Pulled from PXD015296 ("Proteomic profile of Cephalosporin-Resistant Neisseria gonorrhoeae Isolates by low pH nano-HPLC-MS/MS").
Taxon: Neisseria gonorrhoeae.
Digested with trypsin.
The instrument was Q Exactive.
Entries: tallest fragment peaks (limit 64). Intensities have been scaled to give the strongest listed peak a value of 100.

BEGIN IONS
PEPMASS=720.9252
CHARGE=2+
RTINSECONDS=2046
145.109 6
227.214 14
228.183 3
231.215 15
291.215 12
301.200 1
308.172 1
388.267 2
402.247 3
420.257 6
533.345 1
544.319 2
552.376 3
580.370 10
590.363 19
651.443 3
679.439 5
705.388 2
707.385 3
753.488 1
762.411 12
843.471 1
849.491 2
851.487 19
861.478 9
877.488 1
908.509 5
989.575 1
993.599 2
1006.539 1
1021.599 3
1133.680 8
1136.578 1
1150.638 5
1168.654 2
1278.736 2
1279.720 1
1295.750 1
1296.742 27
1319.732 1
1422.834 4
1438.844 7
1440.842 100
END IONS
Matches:
* [iTRAQ4plex]-YK[iTRAQ4plex]VGDGIEK[iTRAQ4plex], 0.99
Modified residues: an iTRAQ 4-plex tag on the N-terminus, an iTRAQ 4-plex tag on K2 and an iTRAQ 4-plex tag on K9
Molecular formula: C57[13C]9H109N14[15N]3O18
Theoretical neutral mass: 1439.8349 Da
Precursor mass error: +0.6 ppm
Backbone bonds with an ion: 8 of 8
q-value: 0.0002
Source protein: Elongation factor Ts (tsf, Q5F5F4)
Precursor neutral mass: 1439.836 Da
Ion assignments: 1440.842 parent, 590.363 y4, 851.487 b5, 291.215 y1, 762.411 y6, 580.370 b2, 861.478 y7, 1133.680 y8, 145.109 whole tag, 420.257 y2, 1150.638 b8, 908.509 b6, 679.439 b3, 1021.599 b7, 552.376 a2, 651.443 a3, 402.247 y2-H2O, 993.599 a7, 544.319 internal K[iTRAQ4plex]VGD, 705.388 y5, 308.172 b1, 533.345 y3, 843.471 y7-H2O